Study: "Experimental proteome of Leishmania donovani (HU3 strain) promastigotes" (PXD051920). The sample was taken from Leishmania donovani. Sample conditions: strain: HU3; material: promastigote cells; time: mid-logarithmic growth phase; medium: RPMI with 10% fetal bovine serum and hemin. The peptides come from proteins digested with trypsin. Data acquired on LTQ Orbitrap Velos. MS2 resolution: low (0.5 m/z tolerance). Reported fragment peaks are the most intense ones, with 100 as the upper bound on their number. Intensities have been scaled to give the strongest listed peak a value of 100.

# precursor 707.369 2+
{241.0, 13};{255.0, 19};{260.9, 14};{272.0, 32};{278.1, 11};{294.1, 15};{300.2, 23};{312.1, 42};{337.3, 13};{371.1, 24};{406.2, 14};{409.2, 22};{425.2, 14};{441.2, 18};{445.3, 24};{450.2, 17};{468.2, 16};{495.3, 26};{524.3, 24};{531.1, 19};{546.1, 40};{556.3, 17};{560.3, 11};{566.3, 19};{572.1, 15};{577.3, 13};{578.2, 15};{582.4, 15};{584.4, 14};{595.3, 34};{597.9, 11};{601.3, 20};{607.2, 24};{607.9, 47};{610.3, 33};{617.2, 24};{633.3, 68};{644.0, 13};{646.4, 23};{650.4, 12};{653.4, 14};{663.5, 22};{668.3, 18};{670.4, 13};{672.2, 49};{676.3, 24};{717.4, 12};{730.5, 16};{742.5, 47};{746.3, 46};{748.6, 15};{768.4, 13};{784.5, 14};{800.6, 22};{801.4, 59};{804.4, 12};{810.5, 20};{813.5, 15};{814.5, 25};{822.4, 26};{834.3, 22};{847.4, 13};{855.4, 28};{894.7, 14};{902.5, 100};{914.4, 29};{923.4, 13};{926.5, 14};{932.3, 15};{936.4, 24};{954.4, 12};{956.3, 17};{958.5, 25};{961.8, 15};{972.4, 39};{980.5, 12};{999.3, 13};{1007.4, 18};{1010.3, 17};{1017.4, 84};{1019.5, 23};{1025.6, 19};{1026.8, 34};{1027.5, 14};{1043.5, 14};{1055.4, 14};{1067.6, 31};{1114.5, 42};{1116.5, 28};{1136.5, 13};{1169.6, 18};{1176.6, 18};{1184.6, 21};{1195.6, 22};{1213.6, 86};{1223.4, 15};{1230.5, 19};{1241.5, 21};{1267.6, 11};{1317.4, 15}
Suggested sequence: VTPVDGVLSHMMK
Assignment confidence: confident, 99%
Other contenders: none found
Modified residues: none
Calculated monoisotopic mass: 1412.7156 Da
Bond coverage: 10 of 12
Residues the ladder does not order: V1-T2, G6-V7
Peak labels: {"278.1": "y2", "409.2": "y3", "546.1": "y4", "633.3": "y5", "650.4": "b7-H2O", "668.3": "b7", "746.3": "y6", "902.5": "y8", "1017.4": "y9", "1116.5": "y10", "1136.5": "b11", "1195.6": "y11-H2O", "1213.6": "y11", "1267.6": "b12"}